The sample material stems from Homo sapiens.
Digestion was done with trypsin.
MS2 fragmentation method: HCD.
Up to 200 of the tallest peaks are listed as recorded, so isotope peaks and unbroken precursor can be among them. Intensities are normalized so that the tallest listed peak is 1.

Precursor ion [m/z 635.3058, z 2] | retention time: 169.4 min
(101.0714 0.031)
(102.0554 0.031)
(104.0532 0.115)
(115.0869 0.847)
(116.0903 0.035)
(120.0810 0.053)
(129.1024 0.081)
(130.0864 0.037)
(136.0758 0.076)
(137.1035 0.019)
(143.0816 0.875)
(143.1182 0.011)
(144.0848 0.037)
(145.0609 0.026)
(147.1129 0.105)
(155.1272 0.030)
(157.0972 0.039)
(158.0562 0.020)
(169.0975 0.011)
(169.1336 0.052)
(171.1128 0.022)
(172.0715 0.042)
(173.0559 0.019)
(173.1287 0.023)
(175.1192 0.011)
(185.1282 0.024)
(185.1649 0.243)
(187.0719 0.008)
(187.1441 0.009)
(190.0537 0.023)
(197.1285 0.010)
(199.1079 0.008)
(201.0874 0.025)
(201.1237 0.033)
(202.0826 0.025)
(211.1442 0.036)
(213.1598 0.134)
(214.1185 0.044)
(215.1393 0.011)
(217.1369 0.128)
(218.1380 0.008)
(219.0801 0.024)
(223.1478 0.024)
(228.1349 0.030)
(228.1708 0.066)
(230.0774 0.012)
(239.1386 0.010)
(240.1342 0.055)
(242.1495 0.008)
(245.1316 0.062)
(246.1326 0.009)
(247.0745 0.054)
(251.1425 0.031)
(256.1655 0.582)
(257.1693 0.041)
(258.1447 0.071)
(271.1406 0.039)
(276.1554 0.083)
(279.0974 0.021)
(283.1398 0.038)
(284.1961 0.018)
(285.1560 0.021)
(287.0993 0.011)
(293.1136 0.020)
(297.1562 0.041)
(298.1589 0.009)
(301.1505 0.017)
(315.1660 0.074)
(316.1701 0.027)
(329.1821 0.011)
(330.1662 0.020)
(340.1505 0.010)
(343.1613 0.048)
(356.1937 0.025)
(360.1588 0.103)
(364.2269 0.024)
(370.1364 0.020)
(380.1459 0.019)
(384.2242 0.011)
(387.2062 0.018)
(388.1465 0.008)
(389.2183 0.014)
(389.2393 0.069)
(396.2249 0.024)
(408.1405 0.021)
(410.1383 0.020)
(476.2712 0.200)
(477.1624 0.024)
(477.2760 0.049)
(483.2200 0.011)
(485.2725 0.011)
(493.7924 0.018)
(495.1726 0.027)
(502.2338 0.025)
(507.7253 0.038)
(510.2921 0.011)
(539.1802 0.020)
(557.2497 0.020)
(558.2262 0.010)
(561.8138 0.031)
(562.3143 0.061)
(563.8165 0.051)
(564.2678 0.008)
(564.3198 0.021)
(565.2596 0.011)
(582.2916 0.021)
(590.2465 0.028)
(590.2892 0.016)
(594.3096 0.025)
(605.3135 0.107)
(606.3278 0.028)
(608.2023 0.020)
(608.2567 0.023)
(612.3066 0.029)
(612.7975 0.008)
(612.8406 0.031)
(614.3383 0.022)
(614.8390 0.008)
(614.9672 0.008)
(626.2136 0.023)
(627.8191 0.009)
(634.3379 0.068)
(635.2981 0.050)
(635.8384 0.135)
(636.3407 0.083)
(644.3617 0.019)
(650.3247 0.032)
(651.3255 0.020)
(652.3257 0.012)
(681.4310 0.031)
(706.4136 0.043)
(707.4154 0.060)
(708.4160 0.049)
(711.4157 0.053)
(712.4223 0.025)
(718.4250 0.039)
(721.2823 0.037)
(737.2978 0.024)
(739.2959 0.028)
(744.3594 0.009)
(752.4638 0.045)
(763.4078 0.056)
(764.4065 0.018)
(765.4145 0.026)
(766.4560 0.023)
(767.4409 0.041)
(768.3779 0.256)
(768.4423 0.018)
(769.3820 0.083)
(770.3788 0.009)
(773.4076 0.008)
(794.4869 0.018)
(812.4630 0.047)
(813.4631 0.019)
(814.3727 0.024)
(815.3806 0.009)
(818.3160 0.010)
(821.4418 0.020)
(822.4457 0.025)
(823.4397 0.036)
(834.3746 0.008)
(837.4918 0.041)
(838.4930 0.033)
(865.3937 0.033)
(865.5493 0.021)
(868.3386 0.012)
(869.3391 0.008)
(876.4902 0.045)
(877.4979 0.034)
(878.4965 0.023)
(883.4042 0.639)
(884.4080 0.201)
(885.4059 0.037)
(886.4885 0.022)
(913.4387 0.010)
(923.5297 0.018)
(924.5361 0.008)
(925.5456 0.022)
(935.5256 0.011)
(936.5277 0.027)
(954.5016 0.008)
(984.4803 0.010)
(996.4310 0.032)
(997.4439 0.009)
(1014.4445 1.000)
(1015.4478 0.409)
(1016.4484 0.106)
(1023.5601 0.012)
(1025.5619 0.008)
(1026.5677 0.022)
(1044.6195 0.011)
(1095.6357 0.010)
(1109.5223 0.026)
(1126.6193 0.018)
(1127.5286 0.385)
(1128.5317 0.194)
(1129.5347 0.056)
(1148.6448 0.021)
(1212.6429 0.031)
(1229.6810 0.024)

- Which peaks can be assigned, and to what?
  - 147.1129: y1
- 276.1554: y2
- 389.2393: y3
- 476.2712: y4
- 605.3135: y5
- 768.3779: y6
- 883.4042: y7
- 1014.4445: y8
- 507.7253: y8^2
- 1127.5286: y9
- 564.2678: y9^2
- 143.0816: b1
- 256.1655: b2
- 387.2062: b3
- 502.2338: b4
- 129.1024: y1-18
- 130.0864: y1-17
- 258.1447: y2-18
- 865.3937: y7-18
- 996.4310: y8-18
- 1109.5223: y9-18
- 115.0869: a1
- 228.1708: a2
- 173.1287: int SL-28
- 201.1237: int SL
- 217.1369: int IM-28
- 219.0801: int MD-28
- 245.1316: int IM
- 247.0745: int MD
- 279.0974: int DY
- 293.1136: int YE
- 330.1662: int ESL
- 360.1588: int IMD
- 380.1459: int YES
- 408.1405: int DYE
- 410.1383: int MDY
- 495.1726: int DYES
- 539.1802: int MDYE
- 102.0554: E immonium
- 104.0532: M immonium
- 136.0758: Y immonium
- 116.0903: a1 isotope
- 144.0848: b1 isotope
- 218.1380: int IM-28 isotope
- 246.1326: int IM isotope
- 257.1693: b2 isotope
- 477.2760: y4 isotope
- 769.3820: y6 isotope
- 770.3788: y6 2nd isotope
- 884.4080: y7 isotope
- 885.4059: y7 2nd isotope
- 1015.4478: y8 isotope
- 1016.4484: y8 2nd isotope
- 1128.5317: y9 isotope
- 1129.5347: y9 2nd isotope

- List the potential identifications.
  [+43.0058]-VIMDYESLEK, 0.99

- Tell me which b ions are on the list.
  b1, b2, b3 and b4.

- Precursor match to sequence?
  The calculated m/z is 635.3052, so the error is +0.9 ppm.